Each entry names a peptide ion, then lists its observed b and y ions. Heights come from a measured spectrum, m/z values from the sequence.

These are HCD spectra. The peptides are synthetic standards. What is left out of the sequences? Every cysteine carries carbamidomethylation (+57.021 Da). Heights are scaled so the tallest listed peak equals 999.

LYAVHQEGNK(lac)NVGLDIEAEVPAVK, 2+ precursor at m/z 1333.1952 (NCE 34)
147.113 | 63 = y1+
246.181 | 186 = y2+
277.155 | 111 = b2+
317.218 | 51 = y3+
348.192 | 143 = b3+
414.271 | 999 = y4+
447.260 | 42 = b4+
513.340 | 143 = y5+
584.319 | 129 = b5+
642.382 | 37 = y6+
712.378 | 122 = b6+
713.360 | 40 = b12++
713.419 | 48 = y7+
841.420 | 88 = b7+
955.546 | 52 = y9+
1012.485 | 124 = b9+
1070.573 | 53 = y10+
1212.601 | 128 = b10+
1240.678 | 75 = y12+
1326.644 | 138 = b11+
1425.712 | 108 = b12+
1710.845 | 49 = b15+
1823.929 | 39 = b16+

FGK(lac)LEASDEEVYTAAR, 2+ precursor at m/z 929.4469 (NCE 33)
175.119 | 506 = y1+
317.193 | 94 = y3+
405.213 | 999 = b3+
418.241 | 181 = y4+
581.304 | 147 = y5+
680.373 | 149 = y6+
920.436 | 143 = b8+
938.458 | 256 = y8+
1053.485 | 284 = y9+
1140.517 | 604 = y10+
1211.554 | 684 = y11+
1340.596 | 797 = y12+
1453.681 | 571 = y13+

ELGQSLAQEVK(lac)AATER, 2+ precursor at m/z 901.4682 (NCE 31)
175.119 | 405 = y1+
243.134 | 91 = b2+
300.155 | 180 = b3+
304.162 | 144 = y2+
405.209 | 331 = y3+
428.214 | 206 = b4+
476.246 | 353 = y4+
515.246 | 193 = b5+
547.283 | 443 = y5+
587.807 | 22 = y10++
628.330 | 268 = b6+
644.349 | 21 = y11++
699.367 | 56 = b7+
747.400 | 557 = y6+
814.412 | 22 = b15++
846.468 | 417 = y7+
975.511 | 336 = y8+
1103.569 | 643 = y9+
1174.606 | 999 = y10+
1255.653 | 27 = b11+
1287.690 | 251 = y11+
1326.690 | 95 = b12+
1374.722 | 304 = y12+
1502.781 | 23 = y13+
1559.802 | 112 = y14+

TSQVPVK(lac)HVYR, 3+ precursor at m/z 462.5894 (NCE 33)
175.119 | 177 = y1+
189.087 | 130 = b2+
287.658 | 67 = y4++
317.146 | 74 = b3+
338.182 | 219 = y2+
387.716 | 158 = y5++
416.214 | 29 = b4+
437.251 | 286 = y3+
485.777 | 999 = y7++
535.311 | 118 = y8++
574.310 | 470 = y4+
774.426 | 534 = y5+
873.494 | 246 = y6+
970.547 | 790 = y7+
1069.615 | 36 = y8+

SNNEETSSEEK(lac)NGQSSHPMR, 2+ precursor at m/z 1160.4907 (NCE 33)
175.119 | 311 = y1+
202.082 | 174 = b2+
403.212 | 999 = y3+
540.271 | 335 = y4+
1013.458 | 306 = y9+
1213.574 | 273 = y10+
1558.691 | 291 = y13+
1645.724 | 347 = y14+